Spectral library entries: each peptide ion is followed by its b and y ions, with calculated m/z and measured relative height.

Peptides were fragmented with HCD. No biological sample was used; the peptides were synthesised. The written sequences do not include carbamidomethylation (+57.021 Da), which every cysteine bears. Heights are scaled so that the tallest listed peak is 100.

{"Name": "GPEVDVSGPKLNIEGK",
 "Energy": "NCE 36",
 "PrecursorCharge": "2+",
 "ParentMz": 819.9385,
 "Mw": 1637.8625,
 "productMz": [147.11,155.08,204.13,284.12,333.18,383.19,446.26,498.22,521.80,560.30,571.33,628.85,673.39,678.38,684.32,791.43,898.54,955.56,966.49,1042.59,1079.57,1141.66,1193.62,1256.68,1306.70,1355.75],
 "intensity": [13,49,40,100,14,13,8,19,3,18,6,2,16,10,3,3,20,32,2,54,6,19,9,32,6,7],
 "ion": ["y1","b2","y2","b3","y3","b4","y4","b5","y10++","y5","y11++","y12++","y6","y13++","b7","y15++","y8","y9","b10","y10","b11","y11","b12","y12","b13","y13"]}

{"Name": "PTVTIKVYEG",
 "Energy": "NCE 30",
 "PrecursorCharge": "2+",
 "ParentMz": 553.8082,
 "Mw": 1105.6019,
 "productMz": [199.11,205.08,298.18,368.15,370.24,399.22,451.77,512.31,516.29,595.31,640.40,708.39,739.47,809.44,902.53,908.51,1009.56],
 "intensity": [100,10,18,15,9,23,8,16,15,44,7,27,25,77,9,65,51],
 "ion": ["b2","y2","b3","y3","b7++","b4","b8++","b5","b9++","y5","b6","y6","b7","y7","b8","y8","y9"]}

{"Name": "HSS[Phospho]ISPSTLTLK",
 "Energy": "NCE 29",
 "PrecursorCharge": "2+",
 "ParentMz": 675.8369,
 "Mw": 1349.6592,
 "productMz": [147.11,225.10,260.20,361.24,392.10,474.33,546.24,592.21,759.46,846.49,877.35,959.58,990.43,1091.48,1126.58,1213.61],
 "intensity": [69,100,56,39,11,12,16,17,57,68,11,38,14,9,28,17],
 "ion": ["y1","b2","y2","y3","b3","y4","b10++","b5","y7","y8","b8","y9","b9","b10","y10","y11"]}